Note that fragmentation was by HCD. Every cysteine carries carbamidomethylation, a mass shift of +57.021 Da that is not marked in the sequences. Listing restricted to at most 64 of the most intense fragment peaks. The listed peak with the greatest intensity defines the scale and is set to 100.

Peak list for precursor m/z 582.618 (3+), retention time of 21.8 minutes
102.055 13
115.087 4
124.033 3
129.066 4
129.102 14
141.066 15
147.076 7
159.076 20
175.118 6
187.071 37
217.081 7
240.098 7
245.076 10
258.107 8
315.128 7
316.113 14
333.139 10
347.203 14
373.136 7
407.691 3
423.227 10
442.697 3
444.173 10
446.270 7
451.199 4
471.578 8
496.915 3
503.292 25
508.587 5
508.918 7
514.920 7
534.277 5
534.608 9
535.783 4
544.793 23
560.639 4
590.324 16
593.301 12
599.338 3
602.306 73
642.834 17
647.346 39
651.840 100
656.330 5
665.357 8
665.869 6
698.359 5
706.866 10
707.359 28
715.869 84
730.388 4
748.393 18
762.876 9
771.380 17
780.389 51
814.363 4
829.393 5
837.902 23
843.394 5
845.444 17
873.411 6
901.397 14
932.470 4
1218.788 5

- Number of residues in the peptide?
  The peptide has 17 residues.

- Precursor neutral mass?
  The calculation (m/z − 1.00728) × 3 returns 1744.832 Da.

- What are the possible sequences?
  ADEQVDRSPTGSGVTAR
ID confidence: confident, 99%
Other contenders: none in contention

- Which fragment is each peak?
  m/z 175.118: y1
m/z 347.203: y3
m/z 446.270: y4
m/z 503.292: y5
m/z 590.324: y6
m/z 647.346: y7
m/z 748.393: y8
m/z 845.444: y9
m/z 423.227: y9++
m/z 932.470: y10
m/z 544.793: y11++
m/z 602.306: y12++
m/z 651.840: y13++
m/z 715.869: y14++
m/z 780.389: y15++
m/z 837.902: y16++
m/z 187.071: b2
m/z 316.113: b3
m/z 444.173: b4
m/z 814.363: b7
m/z 407.691: b7++
m/z 901.397: b8
m/z 451.199: b8++
m/z 730.388: y8-H2O
m/z 535.783: y11-H2O++
m/z 593.301: y12-H2O++
m/z 642.834: y13-H2O++
m/z 706.866: y14-H2O++
m/z 707.359: y14-NH3++
m/z 771.380: y15-H2O++
m/z 829.393: y16-NH3++
m/z 159.076: a2
m/z 217.081: int(DE-CO)
m/z 240.098: int(EQ-H2O)
m/z 245.076: int(DE)
m/z 258.107: int(EQ)
m/z 373.136: int(DEQ)
m/z 102.055: imm. E